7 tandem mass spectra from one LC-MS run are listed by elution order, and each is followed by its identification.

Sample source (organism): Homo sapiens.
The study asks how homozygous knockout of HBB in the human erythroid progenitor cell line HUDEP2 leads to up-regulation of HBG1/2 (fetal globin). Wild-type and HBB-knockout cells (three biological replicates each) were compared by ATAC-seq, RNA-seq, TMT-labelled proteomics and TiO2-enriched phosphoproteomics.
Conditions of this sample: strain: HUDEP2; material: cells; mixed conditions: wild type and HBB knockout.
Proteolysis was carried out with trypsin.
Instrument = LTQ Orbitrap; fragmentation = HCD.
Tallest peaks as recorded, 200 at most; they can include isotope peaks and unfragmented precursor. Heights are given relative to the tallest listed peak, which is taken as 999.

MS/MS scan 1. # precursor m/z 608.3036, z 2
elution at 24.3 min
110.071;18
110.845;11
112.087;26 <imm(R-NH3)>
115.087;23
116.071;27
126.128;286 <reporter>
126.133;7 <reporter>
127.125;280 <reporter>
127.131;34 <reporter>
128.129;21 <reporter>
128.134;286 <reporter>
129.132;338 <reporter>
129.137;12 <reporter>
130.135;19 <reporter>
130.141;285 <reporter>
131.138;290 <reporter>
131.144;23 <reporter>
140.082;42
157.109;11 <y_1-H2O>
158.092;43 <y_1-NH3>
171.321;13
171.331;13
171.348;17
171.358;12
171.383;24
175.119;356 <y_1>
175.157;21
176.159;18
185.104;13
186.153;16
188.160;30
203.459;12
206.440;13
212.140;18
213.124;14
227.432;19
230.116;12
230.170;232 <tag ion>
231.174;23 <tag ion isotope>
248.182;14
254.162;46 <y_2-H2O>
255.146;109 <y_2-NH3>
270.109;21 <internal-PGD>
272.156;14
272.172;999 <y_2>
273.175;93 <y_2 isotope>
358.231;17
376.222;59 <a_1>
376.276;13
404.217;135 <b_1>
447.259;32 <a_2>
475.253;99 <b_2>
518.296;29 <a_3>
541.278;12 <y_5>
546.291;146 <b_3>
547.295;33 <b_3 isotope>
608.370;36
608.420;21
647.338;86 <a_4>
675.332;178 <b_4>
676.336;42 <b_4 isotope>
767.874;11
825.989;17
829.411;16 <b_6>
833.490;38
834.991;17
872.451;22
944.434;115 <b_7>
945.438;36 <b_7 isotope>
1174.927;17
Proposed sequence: [+229.1629]-C[+71.0371]AAEPGDPR
ID confidence: fairly high
Alternative assignments: -
Observed mass: 1214.593 Da

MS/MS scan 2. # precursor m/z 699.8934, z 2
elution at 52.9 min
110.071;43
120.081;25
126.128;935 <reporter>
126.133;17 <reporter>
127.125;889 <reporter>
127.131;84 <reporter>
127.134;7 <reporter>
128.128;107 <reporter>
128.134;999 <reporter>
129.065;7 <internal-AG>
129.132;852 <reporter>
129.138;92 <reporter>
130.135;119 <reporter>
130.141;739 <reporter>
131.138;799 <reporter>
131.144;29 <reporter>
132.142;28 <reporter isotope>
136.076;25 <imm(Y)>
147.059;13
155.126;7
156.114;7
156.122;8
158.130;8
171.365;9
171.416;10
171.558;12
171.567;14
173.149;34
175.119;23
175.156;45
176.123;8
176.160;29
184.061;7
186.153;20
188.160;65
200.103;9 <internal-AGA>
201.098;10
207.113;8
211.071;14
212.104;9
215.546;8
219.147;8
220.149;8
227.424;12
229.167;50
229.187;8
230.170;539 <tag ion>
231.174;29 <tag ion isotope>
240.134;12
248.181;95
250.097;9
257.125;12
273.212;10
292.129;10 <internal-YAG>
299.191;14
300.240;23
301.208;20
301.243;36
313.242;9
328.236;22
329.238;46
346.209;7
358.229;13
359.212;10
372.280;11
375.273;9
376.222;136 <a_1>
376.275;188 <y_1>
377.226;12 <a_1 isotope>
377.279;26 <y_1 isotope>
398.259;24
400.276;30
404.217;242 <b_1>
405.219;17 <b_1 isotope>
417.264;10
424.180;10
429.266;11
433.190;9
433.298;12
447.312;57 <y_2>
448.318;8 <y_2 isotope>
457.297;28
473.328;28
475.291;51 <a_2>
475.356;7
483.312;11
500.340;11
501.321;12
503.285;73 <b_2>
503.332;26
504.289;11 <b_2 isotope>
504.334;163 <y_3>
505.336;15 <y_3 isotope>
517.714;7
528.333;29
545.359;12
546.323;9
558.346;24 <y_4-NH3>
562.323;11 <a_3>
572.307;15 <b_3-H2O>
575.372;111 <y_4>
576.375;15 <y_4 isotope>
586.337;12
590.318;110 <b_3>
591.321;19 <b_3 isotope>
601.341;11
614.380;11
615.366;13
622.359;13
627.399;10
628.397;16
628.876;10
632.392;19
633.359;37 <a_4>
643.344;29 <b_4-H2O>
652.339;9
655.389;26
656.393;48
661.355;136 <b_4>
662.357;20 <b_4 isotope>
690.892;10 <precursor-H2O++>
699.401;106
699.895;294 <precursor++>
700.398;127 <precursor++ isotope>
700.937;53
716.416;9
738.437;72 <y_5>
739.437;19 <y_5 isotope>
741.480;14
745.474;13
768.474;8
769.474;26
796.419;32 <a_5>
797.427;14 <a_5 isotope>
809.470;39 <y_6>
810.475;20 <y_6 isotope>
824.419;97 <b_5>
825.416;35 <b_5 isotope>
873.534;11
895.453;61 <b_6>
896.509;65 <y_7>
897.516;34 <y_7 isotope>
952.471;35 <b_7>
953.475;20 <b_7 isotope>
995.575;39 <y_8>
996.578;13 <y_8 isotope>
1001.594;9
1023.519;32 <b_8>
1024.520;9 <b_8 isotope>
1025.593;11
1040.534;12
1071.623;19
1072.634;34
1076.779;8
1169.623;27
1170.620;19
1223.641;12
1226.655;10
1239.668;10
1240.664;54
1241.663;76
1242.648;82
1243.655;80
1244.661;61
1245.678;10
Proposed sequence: [+229.1629]-C[+71.0371]VSAYAGAK[+229.1629]
ID confidence: fairly high
Alternative assignments: -
Observed mass: 1397.772 Da

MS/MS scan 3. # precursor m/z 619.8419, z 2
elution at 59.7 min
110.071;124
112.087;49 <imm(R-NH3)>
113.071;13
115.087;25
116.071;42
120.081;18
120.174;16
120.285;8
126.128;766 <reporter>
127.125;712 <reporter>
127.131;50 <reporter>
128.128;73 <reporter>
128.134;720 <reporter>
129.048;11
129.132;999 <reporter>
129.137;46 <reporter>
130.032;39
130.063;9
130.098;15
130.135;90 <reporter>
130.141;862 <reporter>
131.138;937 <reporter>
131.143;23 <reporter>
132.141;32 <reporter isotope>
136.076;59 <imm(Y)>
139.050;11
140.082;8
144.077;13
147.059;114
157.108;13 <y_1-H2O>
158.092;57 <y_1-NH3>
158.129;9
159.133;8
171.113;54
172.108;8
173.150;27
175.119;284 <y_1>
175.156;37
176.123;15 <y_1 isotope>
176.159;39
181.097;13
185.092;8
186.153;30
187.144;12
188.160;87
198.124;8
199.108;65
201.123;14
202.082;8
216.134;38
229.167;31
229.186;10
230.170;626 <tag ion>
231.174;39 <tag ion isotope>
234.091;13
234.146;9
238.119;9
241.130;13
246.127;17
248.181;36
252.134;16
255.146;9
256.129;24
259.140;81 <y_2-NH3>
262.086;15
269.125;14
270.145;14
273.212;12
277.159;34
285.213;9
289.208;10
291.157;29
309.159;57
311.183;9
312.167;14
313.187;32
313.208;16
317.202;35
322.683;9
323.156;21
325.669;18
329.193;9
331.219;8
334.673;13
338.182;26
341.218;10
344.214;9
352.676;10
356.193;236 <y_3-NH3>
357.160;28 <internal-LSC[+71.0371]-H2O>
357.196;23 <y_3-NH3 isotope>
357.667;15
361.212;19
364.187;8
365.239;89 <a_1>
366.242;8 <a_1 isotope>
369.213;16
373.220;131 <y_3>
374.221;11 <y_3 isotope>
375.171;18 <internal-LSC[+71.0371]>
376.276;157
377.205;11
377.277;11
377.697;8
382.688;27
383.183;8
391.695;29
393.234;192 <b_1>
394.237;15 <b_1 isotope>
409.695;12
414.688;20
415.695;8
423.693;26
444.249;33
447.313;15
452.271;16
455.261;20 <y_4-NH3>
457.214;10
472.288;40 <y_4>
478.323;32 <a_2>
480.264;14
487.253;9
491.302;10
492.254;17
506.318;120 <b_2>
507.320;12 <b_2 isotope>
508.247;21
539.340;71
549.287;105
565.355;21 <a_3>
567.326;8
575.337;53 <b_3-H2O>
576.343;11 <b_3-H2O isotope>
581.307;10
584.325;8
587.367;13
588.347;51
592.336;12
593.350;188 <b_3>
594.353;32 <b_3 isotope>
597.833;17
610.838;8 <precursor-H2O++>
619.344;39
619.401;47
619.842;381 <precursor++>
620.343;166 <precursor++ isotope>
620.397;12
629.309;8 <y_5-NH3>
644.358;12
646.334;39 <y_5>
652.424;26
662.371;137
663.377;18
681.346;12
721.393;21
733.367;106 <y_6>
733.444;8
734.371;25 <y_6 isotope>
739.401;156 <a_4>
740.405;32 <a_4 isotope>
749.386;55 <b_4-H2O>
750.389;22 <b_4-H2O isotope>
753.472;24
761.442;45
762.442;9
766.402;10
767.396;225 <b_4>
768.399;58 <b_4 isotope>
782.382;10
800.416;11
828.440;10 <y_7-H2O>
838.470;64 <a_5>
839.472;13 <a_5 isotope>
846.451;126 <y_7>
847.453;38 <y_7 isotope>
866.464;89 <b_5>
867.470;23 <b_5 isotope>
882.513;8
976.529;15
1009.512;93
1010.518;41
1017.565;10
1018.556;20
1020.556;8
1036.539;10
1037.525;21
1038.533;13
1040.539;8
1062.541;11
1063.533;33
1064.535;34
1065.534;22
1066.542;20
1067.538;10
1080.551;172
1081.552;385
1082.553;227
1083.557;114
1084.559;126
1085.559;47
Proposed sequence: [+229.1629]-YLSC[+71.0371]VPTR
ID confidence: fairly high
Alternative assignments: -
Observed mass: 1237.669 Da

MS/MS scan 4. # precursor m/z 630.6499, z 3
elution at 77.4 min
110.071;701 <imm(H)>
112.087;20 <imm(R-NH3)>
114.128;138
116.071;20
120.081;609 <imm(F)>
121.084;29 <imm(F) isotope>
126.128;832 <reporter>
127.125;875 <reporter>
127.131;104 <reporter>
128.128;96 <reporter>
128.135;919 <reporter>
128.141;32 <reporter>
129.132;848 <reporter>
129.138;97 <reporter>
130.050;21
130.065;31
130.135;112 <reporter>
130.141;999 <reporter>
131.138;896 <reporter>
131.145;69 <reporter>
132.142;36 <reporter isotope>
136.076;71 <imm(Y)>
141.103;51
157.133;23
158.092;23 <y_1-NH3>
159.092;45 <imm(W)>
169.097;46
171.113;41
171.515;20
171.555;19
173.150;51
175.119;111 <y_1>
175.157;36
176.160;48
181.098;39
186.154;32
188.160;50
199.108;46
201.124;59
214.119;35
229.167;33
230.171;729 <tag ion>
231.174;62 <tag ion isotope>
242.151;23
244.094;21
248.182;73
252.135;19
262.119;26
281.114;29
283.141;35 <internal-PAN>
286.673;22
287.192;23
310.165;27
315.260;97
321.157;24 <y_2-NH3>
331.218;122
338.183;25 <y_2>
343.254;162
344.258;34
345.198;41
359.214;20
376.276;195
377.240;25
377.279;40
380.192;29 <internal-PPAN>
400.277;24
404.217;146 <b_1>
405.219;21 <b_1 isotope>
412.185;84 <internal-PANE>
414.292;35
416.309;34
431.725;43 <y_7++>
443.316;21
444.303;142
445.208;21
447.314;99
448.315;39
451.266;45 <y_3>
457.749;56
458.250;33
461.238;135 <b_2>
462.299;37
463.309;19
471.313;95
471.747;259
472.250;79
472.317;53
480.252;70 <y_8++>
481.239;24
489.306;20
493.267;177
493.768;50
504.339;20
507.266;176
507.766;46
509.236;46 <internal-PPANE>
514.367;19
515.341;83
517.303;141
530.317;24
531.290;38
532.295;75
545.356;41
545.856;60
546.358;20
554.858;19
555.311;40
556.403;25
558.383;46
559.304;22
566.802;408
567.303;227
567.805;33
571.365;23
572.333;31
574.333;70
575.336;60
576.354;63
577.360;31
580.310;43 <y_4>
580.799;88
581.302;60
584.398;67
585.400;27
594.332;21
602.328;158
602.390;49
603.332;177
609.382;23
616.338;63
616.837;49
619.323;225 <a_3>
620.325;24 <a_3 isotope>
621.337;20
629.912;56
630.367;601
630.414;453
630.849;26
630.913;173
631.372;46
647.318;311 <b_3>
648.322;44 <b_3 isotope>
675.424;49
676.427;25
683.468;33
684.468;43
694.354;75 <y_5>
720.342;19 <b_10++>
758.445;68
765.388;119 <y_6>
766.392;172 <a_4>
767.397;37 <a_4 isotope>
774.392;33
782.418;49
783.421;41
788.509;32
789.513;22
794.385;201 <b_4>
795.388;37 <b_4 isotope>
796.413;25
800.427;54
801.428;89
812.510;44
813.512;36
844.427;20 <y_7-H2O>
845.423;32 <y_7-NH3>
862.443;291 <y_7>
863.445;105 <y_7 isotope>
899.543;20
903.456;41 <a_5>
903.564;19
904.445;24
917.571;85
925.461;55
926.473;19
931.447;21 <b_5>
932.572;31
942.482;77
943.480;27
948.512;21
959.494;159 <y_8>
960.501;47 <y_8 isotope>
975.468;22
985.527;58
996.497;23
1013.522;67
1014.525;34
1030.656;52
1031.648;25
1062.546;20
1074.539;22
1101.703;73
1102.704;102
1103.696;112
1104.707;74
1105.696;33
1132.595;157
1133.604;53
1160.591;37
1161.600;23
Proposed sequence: [+229.1629]-C[+71.0371]GWFHPPANEIYR
ID confidence: fairly high
Alternative assignments: -
Observed mass: 1888.928 Da

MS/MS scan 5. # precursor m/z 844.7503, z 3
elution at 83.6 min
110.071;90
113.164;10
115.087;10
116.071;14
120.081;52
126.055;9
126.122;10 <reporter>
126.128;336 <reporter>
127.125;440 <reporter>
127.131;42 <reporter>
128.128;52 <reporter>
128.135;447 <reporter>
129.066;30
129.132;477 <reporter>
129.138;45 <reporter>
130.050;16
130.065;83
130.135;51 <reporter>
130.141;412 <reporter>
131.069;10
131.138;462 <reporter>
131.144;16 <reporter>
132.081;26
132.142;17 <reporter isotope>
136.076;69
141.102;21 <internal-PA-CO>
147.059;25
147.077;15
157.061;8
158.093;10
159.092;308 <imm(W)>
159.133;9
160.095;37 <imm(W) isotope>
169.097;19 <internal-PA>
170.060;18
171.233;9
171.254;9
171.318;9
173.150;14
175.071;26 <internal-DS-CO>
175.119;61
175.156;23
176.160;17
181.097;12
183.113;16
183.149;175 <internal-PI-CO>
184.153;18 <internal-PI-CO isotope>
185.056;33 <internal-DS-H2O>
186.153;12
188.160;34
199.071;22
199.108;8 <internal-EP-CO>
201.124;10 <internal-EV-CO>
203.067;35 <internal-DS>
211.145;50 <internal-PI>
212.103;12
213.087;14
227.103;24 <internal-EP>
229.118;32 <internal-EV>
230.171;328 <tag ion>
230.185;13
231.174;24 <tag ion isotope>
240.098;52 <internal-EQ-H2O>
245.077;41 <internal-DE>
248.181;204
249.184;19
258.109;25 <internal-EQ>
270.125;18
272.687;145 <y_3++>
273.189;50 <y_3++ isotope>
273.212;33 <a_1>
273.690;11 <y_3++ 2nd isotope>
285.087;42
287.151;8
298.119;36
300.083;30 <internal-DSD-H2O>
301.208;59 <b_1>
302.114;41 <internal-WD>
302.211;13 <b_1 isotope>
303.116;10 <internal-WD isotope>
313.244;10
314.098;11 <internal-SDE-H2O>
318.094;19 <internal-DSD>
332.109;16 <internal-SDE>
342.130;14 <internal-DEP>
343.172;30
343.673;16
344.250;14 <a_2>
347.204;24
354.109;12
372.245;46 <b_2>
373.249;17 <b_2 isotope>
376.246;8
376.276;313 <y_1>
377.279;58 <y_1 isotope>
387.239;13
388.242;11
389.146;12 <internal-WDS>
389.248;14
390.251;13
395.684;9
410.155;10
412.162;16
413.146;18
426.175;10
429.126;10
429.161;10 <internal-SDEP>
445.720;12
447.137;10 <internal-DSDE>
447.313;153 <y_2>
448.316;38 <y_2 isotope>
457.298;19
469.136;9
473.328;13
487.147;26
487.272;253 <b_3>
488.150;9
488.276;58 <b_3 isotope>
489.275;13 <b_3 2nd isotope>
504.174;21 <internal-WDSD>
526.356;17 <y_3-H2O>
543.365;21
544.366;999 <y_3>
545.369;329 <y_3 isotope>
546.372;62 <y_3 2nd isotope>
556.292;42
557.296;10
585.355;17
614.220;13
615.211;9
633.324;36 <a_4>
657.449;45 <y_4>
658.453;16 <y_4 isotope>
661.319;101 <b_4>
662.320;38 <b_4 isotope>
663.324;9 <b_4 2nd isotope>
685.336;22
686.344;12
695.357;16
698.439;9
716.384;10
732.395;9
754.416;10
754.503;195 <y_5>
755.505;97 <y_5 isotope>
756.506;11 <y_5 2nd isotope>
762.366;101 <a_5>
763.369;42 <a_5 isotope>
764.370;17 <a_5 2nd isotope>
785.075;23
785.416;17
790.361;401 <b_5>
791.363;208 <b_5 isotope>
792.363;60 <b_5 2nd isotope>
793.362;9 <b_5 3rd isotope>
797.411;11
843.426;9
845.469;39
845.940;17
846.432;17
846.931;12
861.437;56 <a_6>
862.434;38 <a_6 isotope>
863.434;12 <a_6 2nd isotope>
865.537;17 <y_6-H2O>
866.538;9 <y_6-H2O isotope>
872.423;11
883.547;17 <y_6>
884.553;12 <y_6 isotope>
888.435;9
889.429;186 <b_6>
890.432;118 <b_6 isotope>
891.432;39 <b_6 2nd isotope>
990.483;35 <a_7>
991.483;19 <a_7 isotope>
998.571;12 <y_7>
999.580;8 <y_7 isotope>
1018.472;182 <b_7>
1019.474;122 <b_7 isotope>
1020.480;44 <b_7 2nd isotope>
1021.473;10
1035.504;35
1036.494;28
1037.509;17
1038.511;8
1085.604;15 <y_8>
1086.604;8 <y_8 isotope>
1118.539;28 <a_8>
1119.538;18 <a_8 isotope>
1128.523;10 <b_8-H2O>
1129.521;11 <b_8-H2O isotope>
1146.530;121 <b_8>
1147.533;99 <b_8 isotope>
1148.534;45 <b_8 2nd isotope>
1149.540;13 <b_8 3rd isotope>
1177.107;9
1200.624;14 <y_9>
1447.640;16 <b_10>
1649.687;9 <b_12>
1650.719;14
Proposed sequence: [+229.1629]-AADC[+71.0371]EVEQWDSDEPIPAK[+229.1629]
ID confidence: fairly high
Alternative assignments: -
Observed mass: 2531.229 Da

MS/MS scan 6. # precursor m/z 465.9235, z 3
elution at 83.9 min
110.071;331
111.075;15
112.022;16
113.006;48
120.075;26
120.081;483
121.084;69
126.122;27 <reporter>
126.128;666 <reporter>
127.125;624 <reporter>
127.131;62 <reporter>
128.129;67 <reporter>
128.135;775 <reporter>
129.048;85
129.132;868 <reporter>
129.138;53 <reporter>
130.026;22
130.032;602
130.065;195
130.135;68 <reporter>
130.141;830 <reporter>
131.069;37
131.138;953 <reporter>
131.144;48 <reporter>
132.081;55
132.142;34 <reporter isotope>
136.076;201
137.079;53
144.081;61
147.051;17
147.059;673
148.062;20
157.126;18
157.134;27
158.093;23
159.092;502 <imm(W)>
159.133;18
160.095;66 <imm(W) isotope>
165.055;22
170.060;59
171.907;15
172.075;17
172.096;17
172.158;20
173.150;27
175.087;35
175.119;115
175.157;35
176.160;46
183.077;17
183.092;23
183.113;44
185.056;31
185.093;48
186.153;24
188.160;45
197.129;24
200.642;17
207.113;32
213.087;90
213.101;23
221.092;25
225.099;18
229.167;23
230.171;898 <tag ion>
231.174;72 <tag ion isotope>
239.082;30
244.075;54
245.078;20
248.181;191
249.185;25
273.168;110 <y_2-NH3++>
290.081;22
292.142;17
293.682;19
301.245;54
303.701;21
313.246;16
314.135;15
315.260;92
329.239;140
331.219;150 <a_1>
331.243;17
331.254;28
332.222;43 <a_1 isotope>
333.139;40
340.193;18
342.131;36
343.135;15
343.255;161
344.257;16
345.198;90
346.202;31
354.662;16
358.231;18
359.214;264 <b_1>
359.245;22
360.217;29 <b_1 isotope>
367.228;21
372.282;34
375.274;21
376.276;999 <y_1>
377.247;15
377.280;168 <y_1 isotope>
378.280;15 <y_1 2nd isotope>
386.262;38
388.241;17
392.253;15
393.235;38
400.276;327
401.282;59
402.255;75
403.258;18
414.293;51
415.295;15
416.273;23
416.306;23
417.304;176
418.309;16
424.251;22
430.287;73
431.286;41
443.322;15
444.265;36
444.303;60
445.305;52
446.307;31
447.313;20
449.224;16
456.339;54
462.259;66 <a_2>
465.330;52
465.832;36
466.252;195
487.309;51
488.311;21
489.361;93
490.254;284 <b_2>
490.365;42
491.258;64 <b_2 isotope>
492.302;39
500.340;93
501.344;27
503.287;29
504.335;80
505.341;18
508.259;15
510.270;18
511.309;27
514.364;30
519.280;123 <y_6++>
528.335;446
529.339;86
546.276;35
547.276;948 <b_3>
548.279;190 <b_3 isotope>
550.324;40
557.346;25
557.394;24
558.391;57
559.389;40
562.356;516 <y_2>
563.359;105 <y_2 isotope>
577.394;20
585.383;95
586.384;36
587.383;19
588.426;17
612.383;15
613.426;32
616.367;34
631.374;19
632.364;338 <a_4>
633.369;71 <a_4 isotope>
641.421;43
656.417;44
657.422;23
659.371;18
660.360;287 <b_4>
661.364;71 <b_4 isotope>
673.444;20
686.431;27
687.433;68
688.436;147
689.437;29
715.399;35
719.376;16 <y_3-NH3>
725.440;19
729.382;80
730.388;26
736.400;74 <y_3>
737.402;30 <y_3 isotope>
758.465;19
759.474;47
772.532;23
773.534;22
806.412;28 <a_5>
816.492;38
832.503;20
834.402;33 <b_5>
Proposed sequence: [+229.1629]-EMGLC[+71.0371]WK[+229.1629]
ID confidence: fairly high
Alternative assignments: -
Observed mass: 1394.749 Da

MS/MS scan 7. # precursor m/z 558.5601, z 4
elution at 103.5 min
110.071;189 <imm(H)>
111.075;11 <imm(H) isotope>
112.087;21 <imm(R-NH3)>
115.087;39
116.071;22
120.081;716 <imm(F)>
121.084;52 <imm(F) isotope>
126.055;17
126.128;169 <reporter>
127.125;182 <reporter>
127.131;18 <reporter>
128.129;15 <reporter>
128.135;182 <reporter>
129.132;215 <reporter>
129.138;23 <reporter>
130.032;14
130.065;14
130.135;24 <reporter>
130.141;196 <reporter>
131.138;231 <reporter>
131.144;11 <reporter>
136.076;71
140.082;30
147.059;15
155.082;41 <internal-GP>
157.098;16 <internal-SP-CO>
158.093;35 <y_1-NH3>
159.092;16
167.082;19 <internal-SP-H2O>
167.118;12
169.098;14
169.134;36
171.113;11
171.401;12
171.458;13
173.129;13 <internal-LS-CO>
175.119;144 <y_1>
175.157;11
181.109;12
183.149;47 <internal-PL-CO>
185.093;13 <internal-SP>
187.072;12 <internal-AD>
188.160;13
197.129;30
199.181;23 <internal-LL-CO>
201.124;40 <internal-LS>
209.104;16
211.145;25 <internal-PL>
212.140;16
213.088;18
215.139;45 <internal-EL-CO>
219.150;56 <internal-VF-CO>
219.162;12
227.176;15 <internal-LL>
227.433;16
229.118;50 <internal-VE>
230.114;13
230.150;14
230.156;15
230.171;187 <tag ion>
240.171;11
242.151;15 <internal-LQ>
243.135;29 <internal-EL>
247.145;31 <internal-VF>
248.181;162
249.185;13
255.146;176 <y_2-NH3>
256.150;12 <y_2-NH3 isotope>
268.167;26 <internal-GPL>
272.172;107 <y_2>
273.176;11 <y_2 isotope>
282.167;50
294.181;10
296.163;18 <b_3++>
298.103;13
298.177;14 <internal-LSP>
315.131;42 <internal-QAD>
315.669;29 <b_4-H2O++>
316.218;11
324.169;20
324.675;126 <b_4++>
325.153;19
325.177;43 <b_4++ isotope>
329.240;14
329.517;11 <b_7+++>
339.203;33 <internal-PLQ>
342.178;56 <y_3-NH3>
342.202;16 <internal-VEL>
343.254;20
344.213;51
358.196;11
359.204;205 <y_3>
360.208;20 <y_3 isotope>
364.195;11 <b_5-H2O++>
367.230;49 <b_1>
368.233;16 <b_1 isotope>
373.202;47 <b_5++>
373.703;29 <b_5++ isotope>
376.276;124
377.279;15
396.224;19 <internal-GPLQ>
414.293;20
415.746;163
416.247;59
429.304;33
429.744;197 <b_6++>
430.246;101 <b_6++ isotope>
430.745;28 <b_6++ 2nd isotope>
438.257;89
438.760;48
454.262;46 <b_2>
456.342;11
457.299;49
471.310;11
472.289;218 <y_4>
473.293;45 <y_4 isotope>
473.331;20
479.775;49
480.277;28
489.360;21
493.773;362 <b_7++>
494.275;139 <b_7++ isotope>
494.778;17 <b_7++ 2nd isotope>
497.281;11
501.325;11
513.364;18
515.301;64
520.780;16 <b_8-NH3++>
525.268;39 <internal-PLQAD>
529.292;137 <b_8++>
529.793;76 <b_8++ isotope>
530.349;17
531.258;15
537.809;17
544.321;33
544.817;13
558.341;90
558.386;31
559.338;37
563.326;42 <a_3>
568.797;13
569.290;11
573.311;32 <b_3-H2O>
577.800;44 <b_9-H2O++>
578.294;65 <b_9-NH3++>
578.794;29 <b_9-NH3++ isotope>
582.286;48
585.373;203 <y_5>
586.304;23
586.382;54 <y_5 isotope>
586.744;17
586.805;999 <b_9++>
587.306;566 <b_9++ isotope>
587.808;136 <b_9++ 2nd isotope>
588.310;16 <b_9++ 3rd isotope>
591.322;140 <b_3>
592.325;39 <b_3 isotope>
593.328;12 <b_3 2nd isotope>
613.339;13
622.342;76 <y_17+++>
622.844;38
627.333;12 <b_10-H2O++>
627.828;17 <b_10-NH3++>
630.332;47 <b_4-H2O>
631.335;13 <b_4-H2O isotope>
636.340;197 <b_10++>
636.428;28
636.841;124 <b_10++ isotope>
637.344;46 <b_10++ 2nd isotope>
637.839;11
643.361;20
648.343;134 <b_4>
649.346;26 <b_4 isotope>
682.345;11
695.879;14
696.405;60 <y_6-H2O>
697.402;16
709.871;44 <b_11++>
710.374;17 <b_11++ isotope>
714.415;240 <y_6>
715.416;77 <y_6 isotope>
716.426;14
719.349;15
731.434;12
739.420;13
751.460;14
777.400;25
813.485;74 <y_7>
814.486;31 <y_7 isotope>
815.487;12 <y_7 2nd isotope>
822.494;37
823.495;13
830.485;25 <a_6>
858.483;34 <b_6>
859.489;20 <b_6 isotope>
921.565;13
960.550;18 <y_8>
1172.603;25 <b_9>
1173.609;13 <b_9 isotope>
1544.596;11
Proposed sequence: (tmt)-HSHGPLQADVFVELLSPR
ID confidence: high
Alternative assignments: -
Mass error: +2.3 ppm | Cleavages seen: 17 of 17 | Observed mass: 2230.211 Da